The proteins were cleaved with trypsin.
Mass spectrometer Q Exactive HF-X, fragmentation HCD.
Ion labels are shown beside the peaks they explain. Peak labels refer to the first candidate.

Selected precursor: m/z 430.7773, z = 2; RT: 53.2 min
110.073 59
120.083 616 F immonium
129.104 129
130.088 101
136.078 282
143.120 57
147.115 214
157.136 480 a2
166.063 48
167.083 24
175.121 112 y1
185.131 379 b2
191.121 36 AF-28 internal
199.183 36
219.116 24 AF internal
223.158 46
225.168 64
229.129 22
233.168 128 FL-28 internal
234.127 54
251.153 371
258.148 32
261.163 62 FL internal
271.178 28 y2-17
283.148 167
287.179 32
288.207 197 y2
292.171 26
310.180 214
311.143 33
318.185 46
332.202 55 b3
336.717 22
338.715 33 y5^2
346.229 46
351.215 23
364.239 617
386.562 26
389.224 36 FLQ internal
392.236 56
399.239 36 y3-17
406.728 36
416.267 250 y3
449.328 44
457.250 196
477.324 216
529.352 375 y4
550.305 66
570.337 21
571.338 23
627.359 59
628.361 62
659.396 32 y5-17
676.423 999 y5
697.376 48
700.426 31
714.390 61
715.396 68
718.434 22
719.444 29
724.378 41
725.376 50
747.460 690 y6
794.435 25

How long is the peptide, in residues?
Number of residues: 7.

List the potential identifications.
#1 IAFLQLR: almost certain, 99%
Apparently also in the isolation window: LHLIPSGIFYK [z=3] - y1 147.115, b2 251.153, y2 310.180, b3 364.239, y3 457.250, b4 477.324, y4 570.337, y5 627.359, y6 714.390, b7 718.434